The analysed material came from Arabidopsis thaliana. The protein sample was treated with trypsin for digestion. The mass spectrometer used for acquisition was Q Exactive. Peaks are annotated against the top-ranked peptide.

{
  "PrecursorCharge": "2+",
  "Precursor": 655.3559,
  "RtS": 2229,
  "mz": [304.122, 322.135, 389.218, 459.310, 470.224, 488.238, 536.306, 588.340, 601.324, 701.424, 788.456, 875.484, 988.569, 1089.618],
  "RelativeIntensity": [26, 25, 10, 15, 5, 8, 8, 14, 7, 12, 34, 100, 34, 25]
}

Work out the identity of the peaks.
588.340 y5 | 701.424 y6 | 788.456 y7 | 875.484 y8 | 988.569 y9 | 1089.618 y10 | 322.135 b3 | 536.306 y10-H2O^2

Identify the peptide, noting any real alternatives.
GYTLSSLEALQK
Est. probability: 0.99

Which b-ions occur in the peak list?
b3.

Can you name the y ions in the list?
y5, y6, y7, y8, y9 and y10.

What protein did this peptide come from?
A_TM021B04.11 protein (A_TM021B04.11, O04645), residues 219 to 230; it is shared, with other genes numbering 4.

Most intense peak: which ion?
m/z 875.484 represents y8, namely the last 8 residues (SSLEALQK), charge 1+.